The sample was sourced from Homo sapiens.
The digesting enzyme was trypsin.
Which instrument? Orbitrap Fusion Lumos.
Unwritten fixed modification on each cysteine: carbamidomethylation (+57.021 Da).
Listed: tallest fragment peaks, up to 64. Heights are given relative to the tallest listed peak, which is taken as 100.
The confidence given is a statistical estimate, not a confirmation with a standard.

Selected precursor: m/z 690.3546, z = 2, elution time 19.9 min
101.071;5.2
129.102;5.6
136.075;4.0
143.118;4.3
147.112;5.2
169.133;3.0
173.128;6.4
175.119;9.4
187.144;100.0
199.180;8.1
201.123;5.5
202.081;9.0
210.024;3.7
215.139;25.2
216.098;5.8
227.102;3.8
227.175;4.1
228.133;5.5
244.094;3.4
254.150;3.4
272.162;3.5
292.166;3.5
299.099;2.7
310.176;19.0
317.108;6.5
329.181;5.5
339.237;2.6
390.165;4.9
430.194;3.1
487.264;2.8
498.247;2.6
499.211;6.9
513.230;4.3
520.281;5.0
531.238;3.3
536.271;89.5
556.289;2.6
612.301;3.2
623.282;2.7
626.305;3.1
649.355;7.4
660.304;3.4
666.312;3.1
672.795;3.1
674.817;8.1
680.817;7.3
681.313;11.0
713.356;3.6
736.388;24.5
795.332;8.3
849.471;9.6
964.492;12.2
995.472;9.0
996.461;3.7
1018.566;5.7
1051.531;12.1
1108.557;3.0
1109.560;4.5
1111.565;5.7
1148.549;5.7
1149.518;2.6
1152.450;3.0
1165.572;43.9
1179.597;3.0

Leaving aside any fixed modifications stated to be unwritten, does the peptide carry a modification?
No, none.

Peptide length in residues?
The peptide is 12 residues long.

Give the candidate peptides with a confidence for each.
TINSDISIPEYK (near certain)

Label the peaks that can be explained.
y1-18 (129.102) | imm(Y) (136.075) | y1 (147.112) | int. IS-28 (173.128) | a2 (187.144) | int. IS (201.123) | int. NS (202.081) | b2 (215.139) | int. PE (227.102) | int. IN (228.133) | y2-18 (292.166) | int. NSD-18 (299.099) | y2 (310.176) | int. NSD (317.108) | b3 (329.181) | int. PEY (390.165) | int. INSD (430.194) | b5-18 (513.230) | b5 (531.238) | y4 (536.271) | y5 (649.355) | y6 (736.388) | y7 (849.471) | y8 (964.492) | y9 (1051.531) | y10-17 (1148.549) | y10 (1165.572)

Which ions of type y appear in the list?
y1, y2, y4, y5, y6, y7, y8, y9 and y10.